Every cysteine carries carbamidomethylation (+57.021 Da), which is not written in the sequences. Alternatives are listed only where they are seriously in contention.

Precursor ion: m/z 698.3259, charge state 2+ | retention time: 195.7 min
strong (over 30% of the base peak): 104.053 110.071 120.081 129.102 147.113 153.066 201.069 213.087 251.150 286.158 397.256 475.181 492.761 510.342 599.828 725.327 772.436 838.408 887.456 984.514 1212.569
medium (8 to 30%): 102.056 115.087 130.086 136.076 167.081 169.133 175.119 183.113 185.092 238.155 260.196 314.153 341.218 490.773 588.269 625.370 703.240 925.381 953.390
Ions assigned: 147.113 is y1 +K; 260.196 is y2 +L; 397.256 is y3 +H; 510.342 is y4 +L; 625.370 is y5 +D; 772.436 is y6 +F; 887.456 is y7 +D; 984.514 is y8 +P; 492.761 is y8++; 129.102 is y1-H2O; 130.086 is y1-NH3; 183.113 is b2-H3PO4; 314.153 is b3-H3PO4; 185.092 is internal-PD-CO; 213.087 is internal-PD; 251.150 is internal-LH; 475.181 is internal-PDFD; 588.269 is internal-PDFDL; 725.327 is internal-PDFDLH; 104.053 is imm. M; 110.071 is imm. H; 120.081 is imm. F
Putative peptide: IS(ph)MPDFDLHLK
Estimated confidence: 99%
Runners-up: none
Modifications: phosphorylation on S2
Chemical formula: C60H95N14O20PS
Monoisotopic mass: 1394.6305 Da
Precursor error: +4.8 ppm
Explained intensity: 60%
Backbone bonds with an ion: 8 of 10
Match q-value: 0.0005
Protein's organism: Homo sapiens
Neutral mass: 1394.637 Da

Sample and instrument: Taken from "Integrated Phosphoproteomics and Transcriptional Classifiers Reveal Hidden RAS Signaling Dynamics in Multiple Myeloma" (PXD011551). The sample was prepared from Homo sapiens. The sample: health: multiple myeloma; strain: AMO-1; extract: phosphopeptide enrichment (Fe3+-IMAC). Digestion: trypsin. Mass spectrometer: Q Exactive Plus. Fragmentation method: HCD.